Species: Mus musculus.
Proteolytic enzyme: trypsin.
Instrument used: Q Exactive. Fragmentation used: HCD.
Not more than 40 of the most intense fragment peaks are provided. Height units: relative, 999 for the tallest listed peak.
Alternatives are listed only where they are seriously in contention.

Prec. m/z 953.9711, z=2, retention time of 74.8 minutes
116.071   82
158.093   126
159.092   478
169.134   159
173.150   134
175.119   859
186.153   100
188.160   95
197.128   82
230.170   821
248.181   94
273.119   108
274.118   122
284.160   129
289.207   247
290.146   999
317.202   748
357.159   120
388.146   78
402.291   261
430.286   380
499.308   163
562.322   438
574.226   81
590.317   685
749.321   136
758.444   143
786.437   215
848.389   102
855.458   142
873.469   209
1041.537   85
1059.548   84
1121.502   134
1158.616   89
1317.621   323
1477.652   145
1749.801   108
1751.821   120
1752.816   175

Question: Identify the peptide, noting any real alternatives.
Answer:
- [TMT6plex]-SLC[Carbamidomethyl]PVSWVSAWDDR 99%

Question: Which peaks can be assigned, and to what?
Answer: 175.12 is y1, 290.15 is y2, 749.32 is y6, 848.39 is y7, 1121.50 is y9, 1317.62 is y11, 1477.65 is y12, 317.20 is b1, 430.29 is b2, 590.32 is b3, 786.44 is b5, 873.47 is b6, 1059.55 is b7, 1158.62 is b8, 158.09 is y1-NH3, 273.12 is y2-NH3, 388.15 is y3-NH3, 574.23 is y4-NH3, 855.46 is b6-H2O, 1041.54 is b7-H2O, 289.21 is a1, 402.29 is a2, 562.32 is a3, 758.44 is a5, 169.13 is int(PV-CO), 197.13 is int(PV), 274.12 is int(SW), 284.16 is int(PVS), 357.16 is int(C[Carbamidomethyl]PV), 159.09 is imm W, 230.17 is cleaved tag

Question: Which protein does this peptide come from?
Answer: Cytochrome c oxidase subunit 6B1 (Cox6b1, P56391), residues 63 to 76.